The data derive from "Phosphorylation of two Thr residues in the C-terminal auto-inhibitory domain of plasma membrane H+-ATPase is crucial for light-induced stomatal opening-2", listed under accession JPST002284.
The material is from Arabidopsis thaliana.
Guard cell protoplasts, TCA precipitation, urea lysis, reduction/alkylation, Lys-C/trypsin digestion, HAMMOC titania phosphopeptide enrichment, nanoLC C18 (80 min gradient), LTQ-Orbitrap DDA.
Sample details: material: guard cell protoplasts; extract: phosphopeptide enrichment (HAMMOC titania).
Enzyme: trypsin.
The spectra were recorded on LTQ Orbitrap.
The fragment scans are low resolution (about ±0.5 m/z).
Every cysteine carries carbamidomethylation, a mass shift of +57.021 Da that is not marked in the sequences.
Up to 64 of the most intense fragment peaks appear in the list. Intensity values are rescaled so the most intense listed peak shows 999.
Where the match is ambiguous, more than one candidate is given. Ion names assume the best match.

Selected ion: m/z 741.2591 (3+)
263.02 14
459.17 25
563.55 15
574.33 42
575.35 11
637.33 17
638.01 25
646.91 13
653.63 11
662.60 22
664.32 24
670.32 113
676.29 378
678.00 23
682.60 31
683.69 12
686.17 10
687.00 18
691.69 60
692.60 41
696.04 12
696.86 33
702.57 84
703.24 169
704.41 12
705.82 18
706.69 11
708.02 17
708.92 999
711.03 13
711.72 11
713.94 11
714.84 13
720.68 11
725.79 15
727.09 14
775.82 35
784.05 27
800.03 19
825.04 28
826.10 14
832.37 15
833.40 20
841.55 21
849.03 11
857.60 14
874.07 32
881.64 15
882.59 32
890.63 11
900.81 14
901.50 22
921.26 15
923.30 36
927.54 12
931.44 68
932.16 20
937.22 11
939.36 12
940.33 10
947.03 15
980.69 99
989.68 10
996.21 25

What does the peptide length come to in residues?
The peptide has 17 residues.

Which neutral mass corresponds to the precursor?
Neutral mass = 3 × (m/z − 1.00728) = 2220.755 Da.

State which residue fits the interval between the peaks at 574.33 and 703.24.
Taking the difference yields 128.91, in agreement with glutamate (E), residue mass 129.04.

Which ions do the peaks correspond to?
459.17	y4
574.33	y5 +D
703.24	y6 +E
841.55	y13^2
980.69	y15^2 +DY
931.44	y15-98^2
775.82	b12-98^2
833.40	b13-98^2
708.92	precursor-98^3
575.35	y5 13C
704.41	y6 13C

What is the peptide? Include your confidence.
  FDDYDRDS[Phospho]ES[Phospho]EEDNLGR 95%

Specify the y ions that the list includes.
y4, y5, y6, y13 and y15.

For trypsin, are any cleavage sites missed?
1, namely after R6.

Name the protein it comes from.
Regulator of Vps4 activity in the MVB pathway protein (ISTL4, F4JNM2), residues 606 to 622; it is shared, with other genes numbering 3.